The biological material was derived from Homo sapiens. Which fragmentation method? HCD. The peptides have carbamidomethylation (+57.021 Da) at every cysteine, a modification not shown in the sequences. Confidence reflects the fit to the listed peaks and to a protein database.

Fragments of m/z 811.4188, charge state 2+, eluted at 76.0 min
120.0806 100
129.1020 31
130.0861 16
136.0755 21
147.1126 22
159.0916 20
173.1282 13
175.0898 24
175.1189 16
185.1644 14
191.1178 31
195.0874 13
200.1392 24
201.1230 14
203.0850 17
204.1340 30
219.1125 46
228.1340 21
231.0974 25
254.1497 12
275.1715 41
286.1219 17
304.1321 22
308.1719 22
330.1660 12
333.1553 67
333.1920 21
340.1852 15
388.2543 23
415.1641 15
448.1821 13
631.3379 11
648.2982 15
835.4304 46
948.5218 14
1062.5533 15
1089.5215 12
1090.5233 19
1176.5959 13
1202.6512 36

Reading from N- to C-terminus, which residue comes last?
The residue is lysine (K).

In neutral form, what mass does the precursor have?
1620.823 Da, found by subtracting 1.00728 from the m/z and multiplying the difference by 2.

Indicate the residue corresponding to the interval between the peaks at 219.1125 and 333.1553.
The gap amounts to 114.0428; the matching residue is asparagine (N) at residue mass 114.0429.

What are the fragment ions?
- 147.1126: y1
- 204.1340: y2
- 275.1715: y3
- 388.2543: y4
- 631.3379: y6
- 835.4304: y8
- 948.5218: y9
- 1062.5533: y10
- 1176.5959: y11
- 219.1125: b2
- 333.1553: b3
- 129.1020: y1-H2O
- 130.0861: y1-NH3
- 191.1178: a2
- 200.1392: internal NL-CO
- 228.1340: internal NL
- 448.1821: internal GFNE
- 120.0806: imm F

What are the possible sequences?
  FANLNNLGFNELAGK	99%

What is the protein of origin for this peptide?
Mitochondrial glutamate carrier 2 (SLC25A18, Q9H1K4), residues 204 to 218.